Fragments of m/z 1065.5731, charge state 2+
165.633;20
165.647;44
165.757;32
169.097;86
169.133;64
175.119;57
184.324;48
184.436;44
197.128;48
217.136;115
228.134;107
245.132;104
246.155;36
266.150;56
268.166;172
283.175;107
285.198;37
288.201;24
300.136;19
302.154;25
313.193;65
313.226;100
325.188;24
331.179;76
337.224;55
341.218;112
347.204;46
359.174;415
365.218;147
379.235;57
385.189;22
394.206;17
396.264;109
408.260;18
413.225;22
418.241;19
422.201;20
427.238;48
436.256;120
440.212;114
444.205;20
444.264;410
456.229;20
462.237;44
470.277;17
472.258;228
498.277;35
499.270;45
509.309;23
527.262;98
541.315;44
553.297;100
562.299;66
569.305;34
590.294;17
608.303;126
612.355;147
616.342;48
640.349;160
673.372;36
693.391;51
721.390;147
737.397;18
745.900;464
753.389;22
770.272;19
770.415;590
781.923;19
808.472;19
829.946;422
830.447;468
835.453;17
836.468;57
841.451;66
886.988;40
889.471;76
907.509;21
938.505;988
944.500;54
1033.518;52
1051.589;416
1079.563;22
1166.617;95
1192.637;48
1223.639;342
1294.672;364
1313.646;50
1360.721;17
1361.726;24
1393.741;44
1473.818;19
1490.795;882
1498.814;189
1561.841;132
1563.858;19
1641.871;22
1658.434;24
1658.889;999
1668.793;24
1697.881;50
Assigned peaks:
* 169.097 = int PA
* 169.133 = int PV-CO
* 175.119 = y1
* 197.128 = int PV
* 217.136 = a2
* 228.134 = int LGG
* 245.132 = b2
* 246.155 = y2
* 266.150 = int PAP
* 268.166 = int GLP
* 302.154 = b3
* 325.188 = int GGLP
* 331.179 = a4
* 341.218 = int LGGL
* 347.204 = y3
* 359.174 = b4
* 365.218 = int PAPV
* 379.235 = int LPAP
* 418.241 = y4
* 436.256 = int PAPVA
* 440.212 = int PVAGD
* 444.264 = a5
* 472.258 = b5
* 541.315 = a6
* 553.297 = int PVAGDL
* 569.305 = b6
* 612.355 = a7
* 616.342 = y6
* 640.349 = b7
* 737.397 = b8
* 745.900 = y16++
* 753.389 = y8-NH3
* 770.415 = y8
* 808.472 = a9
* 829.946 = y18++
* 830.447 = y18++ isotope
* 836.468 = b9
* 841.451 = y9
* 907.509 = b10
* 938.505 = y10
* 1051.589 = y11
* 1079.563 = b12
* 1166.617 = y12
* 1192.637 = b13
* 1223.639 = y13
* 1294.672 = y14
* 1360.721 = b15
* 1361.726 = b15 isotope
* 1393.741 = y15
* 1490.795 = y16
* 1561.841 = y17
* 1641.871 = y18-NH3
* 1658.889 = y18
Assignment: MLGGLPAPVAGDLPAPGPTATAR (confidence 99%)
Chemical formula: C94H156N26O28S
Precursor mass error: +0.6 ppm
Explained intensity: 81%
Cleavages seen: 19 of 22
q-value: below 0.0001
From protein: Acetyl-coenzyme A carboxylase carboxyl transferase subunit beta (accD, A1B3I5)

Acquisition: Organism: Paracoccus denitrificans SD1. Sample conditions: material: cells. Protein cleavage by trypsin. How were the spectra acquired? On Orbitrap Exploris 480, using HCD.